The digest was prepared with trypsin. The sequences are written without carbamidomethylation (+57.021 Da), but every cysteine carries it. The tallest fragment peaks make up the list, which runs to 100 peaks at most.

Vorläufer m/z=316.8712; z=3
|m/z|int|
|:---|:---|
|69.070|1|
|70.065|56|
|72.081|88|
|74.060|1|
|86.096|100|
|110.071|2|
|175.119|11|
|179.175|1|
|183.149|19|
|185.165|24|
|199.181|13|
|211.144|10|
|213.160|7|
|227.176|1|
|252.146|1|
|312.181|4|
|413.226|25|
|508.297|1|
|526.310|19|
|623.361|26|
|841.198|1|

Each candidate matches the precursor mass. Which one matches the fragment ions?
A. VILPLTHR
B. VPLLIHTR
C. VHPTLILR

Candidate A: VILPLTHR. The b and y ion matches total 6 for A, 3 for B and 1 for C.

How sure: 0.99
Matched peaks: 175.119 y1, 312.181 y2, 413.226 y3, 526.310 y4, 623.361 y5, 213.160 b2, 508.297 y4-H2O, 185.165 a2, 183.149 LP-CO internal, 199.181 IL-CO internal, 211.144 LP internal, 227.176 IL internal, 70.065 immonium P, 72.081 immonium V, 74.060 immonium T, 86.096 immonium L/I, 110.071 immonium H